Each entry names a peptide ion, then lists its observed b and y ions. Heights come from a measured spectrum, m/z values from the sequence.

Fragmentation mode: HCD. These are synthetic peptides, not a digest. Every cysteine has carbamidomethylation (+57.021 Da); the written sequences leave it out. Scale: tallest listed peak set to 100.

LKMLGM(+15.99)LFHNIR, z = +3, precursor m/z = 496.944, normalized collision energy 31
175.119[12] = y_1
242.186[23] = b_2
270.156[7] = y_4²⁺
288.203[7] = y_2
343.690[5] = y_5²⁺
373.227[14] = b_3
400.232[7] = y_6²⁺
402.246[22] = y_3
473.750[9] = y_7²⁺
486.311[2] = b_4
502.261[52] = y_8²⁺
539.305[48] = y_4
558.803[51] = y_9²⁺
601.315[3] = b_10²⁺
624.323[100] = y_10²⁺
686.373[45] = y_5
688.370[25] = y_11²⁺
690.368[4] = b_6
799.457[22] = y_6
803.452[2] = b_7
946.493[3] = y_7
1003.514[18] = y_8
1116.598[4] = y_9

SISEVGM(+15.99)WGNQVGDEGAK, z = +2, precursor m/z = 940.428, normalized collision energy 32
147.113[16] = y_1
201.123[57] = b_2
218.150[8] = y_2
275.171[30] = y_3
288.155[24] = b_3
404.214[40] = y_4
417.198[25] = b_4
516.266[5] = b_5
519.241[16] = y_5
573.288[5] = b_6
576.262[100] = y_6
580.770[4] = y_11²⁺
675.331[50] = y_7
720.323[3] = b_7
732.333[3] = y_14²⁺
803.389[15] = y_8
917.432[19] = y_9
974.454[87] = y_10
1160.533[51] = y_11
1307.568[6] = y_12
1364.590[42] = y_13
1463.658[10] = y_14
1679.733[3] = y_16

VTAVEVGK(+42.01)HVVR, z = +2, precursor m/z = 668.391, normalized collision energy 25
175.119[19] = y_1
201.123[14] = b_2
272.160[24] = b_3
274.187[10] = y_2
371.229[20] = b_4
373.256[9] = y_3
418.759[6] = y_7²⁺
482.267[11] = b_9²⁺
483.280[15] = y_8²⁺
500.271[32] = b_5
510.315[30] = y_4
532.814[42] = y_9²⁺
568.333[83] = y_10²⁺
581.335[7] = b_11²⁺
599.340[15] = b_6
618.857[46] = y_11²⁺
680.420[14] = y_5
737.442[100] = y_6
826.467[3] = b_8
836.510[70] = y_7
963.526[7] = b_9
965.553[96] = y_8
1062.594[10] = b_10
1064.621[23] = y_9
1135.658[29] = y_10
1161.663[12] = b_11

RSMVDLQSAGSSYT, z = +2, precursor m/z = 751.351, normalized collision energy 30
120.066[10] = y_1
244.140[2] = b_2
283.129[66] = y_2
370.161[7] = y_3
375.181[9] = b_3
415.713[19] = b_7²⁺
457.193[2] = y_4
459.229[34] = b_8²⁺
474.249[29] = b_4
494.748[12] = b_9²⁺
523.258[39] = b_10²⁺
566.774[6] = b_11²⁺
585.251[6] = y_6
589.276[62] = b_5
610.290[1] = b_12²⁺
672.284[6] = y_7
702.360[43] = b_6
800.342[3] = y_8
830.419[100] = b_7
917.451[43] = b_8
988.488[52] = b_9
1028.453[1] = y_10
1045.510[37] = b_10
1132.542[42] = b_11
1219.574[64] = b_12
1382.637[4] = b_13

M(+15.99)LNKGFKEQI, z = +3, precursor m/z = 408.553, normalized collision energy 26
132.102[100] = y_1
260.160[5] = y_2
261.127[24] = b_2
361.198[5] = y_6²⁺
425.245[14] = y_7²⁺
482.267[62] = y_8²⁺
482.750[35] = b_8²⁺
503.265[8] = b_4
517.298[22] = y_4
538.809[43] = y_9²⁺
546.779[56] = b_9²⁺
664.366[13] = y_5
707.354[30] = b_6
721.388[29] = y_6
849.483[6] = y_7

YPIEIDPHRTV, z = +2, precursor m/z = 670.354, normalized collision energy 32
261.123[14] = b_2
374.207[6] = b_3
503.250[9] = b_4
540.296[5] = y_9²⁺
588.822[21] = y_10²⁺
609.347[100] = y_5
724.374[20] = y_6
731.361[9] = b_6
837.458[16] = y_7
966.500[37] = y_8
1079.584[29] = y_9
1176.637[4] = y_10

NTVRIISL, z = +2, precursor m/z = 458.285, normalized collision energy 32
132.102[83] = y_1
216.098[19] = b_2
219.134[100] = y_2
236.137[8] = b_4²⁺
471.267[44] = b_4
584.352[51] = b_5
601.403[40] = y_5
697.436[45] = b_6
700.472[87] = y_6
784.468[23] = b_7
801.519[24] = y_7

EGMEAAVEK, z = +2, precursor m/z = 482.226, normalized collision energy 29
147.113[22] = y_1
187.071[13] = b_2
259.153[2] = y_5²⁺
276.155[43] = y_2
318.112[4] = b_3
375.224[30] = y_3
389.194[11] = y_7²⁺
446.261[59] = y_4
517.298[100] = y_5
646.341[74] = y_6
777.381[15] = y_7
834.403[12] = y_8

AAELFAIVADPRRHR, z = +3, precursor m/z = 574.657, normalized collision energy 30
143.081[29] = b_2
175.119[5] = y_1
272.124[36] = b_3
312.178[1] = y_2
361.220[86] = y_5²⁺
385.208[10] = b_4
418.734[2] = y_6²⁺
454.252[4] = y_7²⁺
503.786[16] = y_8²⁺
532.277[3] = b_5
560.328[28] = y_9²⁺
595.847[64] = y_10²⁺
603.314[3] = b_6
669.381[100] = y_11²⁺
721.433[3] = y_5
725.923[41] = y_12²⁺
790.444[29] = y_13²⁺
825.963[5] = y_14²⁺

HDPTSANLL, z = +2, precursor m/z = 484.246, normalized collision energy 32
132.102[21] = y_1
245.186[13] = y_2
253.093[37] = b_2
418.698[3] = b_8²⁺
451.194[10] = b_4
538.226[21] = b_5
609.263[32] = b_6
723.306[100] = b_7
836.390[9] = b_8

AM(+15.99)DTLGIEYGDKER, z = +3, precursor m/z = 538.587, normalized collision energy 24
175.119[1] = y_1
216.632[1] = y_3²⁺
219.080[13] = b_2
334.107[5] = b_3
384.188[7] = y_6²⁺
432.257[2] = y_3
435.154[3] = b_4
448.709[3] = y_7²⁺
505.251[3] = y_8²⁺
533.762[28] = y_9²⁺
548.238[2] = b_5
590.304[18] = y_10²⁺
604.305[5] = y_5
605.260[1] = b_6
640.828[18] = y_11²⁺
698.341[100] = y_12²⁺
718.344[1] = b_7
767.368[5] = y_6
771.859[6] = y_13²⁺
896.411[4] = y_7
1066.516[2] = y_9